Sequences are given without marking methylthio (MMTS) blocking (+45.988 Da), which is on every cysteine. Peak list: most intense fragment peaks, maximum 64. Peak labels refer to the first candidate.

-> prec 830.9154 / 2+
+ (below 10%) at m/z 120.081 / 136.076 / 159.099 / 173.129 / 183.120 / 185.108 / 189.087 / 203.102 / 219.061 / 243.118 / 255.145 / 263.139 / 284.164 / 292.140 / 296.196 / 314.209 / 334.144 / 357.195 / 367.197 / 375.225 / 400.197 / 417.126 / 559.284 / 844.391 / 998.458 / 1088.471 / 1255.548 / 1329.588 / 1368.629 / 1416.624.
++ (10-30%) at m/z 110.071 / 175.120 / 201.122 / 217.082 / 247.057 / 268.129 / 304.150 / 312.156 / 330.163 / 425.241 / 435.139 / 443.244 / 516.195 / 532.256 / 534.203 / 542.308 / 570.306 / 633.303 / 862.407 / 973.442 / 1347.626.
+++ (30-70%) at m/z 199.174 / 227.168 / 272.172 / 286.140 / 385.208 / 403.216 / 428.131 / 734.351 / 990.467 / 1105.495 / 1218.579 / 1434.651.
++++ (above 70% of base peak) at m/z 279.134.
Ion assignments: 175.120 y1 +R | 272.172 y2 +P | 403.216 y3 +M | 532.256 y4 +E | 633.303 y5 +T | 734.351 y6 +T | 862.407 y7 +Q | 990.467 y8 +Q | 1105.495 y9 +D | 1218.579 y10 +L | 1347.626 y11 +E | 1434.651 y12 +S | 314.209 b3 +LLS | 443.244 b4 +E | 255.145 y2-NH3 | 844.391 y7-H2O | 973.442 y8-NH3 | 1088.471 y9-NH3 | 296.196 b3-H2O | 425.241 b4-H2O | 173.129 int LS-CO | 189.087 int SE-CO | 201.122 int LS | 203.102 int TT | 217.082 int SE
Hits:
  LLSELDQQTTEMPR - 99%
Elemental formula: C69H117N19O26S | Calculated mass: 1659.8138 Da | Observed mass: 1659.816 Da

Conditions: The sample analysed here came from Gallus gallus. Conditions of this sample: strain: specific-pathogen-free White Leghorn; material: spleen; time: 4 days post-infection. Protease used: trypsin. Which instrument? Q Exactive.